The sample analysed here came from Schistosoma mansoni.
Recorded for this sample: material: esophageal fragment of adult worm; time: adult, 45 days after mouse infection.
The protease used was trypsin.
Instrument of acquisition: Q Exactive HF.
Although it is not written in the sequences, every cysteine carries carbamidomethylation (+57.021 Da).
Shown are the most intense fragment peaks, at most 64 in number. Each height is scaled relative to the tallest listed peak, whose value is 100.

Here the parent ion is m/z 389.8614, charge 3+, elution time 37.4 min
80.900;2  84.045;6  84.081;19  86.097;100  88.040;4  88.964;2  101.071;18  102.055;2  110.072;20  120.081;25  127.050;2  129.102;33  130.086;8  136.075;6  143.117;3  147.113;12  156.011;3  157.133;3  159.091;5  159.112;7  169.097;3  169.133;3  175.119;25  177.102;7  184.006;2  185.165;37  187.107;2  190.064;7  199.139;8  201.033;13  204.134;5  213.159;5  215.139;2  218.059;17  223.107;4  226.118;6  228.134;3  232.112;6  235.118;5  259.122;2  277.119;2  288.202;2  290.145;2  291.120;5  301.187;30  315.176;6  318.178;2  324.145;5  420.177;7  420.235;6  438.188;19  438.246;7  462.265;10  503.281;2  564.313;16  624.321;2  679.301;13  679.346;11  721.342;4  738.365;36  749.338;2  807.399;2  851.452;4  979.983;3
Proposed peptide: GCVINWHPGK
Conf.: confident, 99%
Alternative assignments: none
Modifications: only the fixed ones
Chemical formula: C52H78N16O13S
Monoisotopic mass: 1166.5655 Da
Error: -2.7 ppm
Explained intensity: 61%
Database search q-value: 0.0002
Measured neutral mass: 1166.562 Da
Peak labels:
80.900;2(?)  84.045;6(?)  84.081;19(K-NH3 immonium)  86.097;100(L/I immonium)  88.040;4(?)  88.964;2(?)  101.071;18(?)  102.055;2(?)  110.072;20(H immonium)  120.081;25(?)  127.050;2(?)  129.102;33(y1-H2O)  130.086;8(y1-NH3)  136.075;6(?)  143.117;3(?)  147.113;12(y1)  156.011;3(?)  157.133;3(?)  159.091;5(W immonium)  159.112;7(?)  169.097;3(?)  169.133;3(?)  175.119;25(?)  177.102;7(?)  184.006;2(?)  185.165;37(int. VI-CO)  187.107;2(y2-NH3)  190.064;7(a2)  199.139;8(?)  201.033;13(?)  204.134;5(y2)  213.159;5(int. VI)  215.139;2(?)  218.059;17(b2)  223.107;4(?)  226.118;6(?)  228.134;3(int. IN)  232.112;6(?)  235.118;5(int. HP)  259.122;2(?)  277.119;2(?)  288.202;2(?)  290.145;2(?)  291.120;5(?)  301.187;30(y3)  315.176;6(?)  318.178;2(?)  324.145;5(int. WH)  420.177;7(?)  420.235;6(y4-H2O)  438.188;19(int. NWH)  438.246;7(y4)  462.265;10(?)  503.281;2(?)  564.313;16(?)  624.321;2(y5)  679.301;13(?)  679.346;11(?)  721.342;4(y6-NH3)  738.365;36(y6)  749.338;2(?)  807.399;2(?)  851.452;4(y7)  979.983;3(?)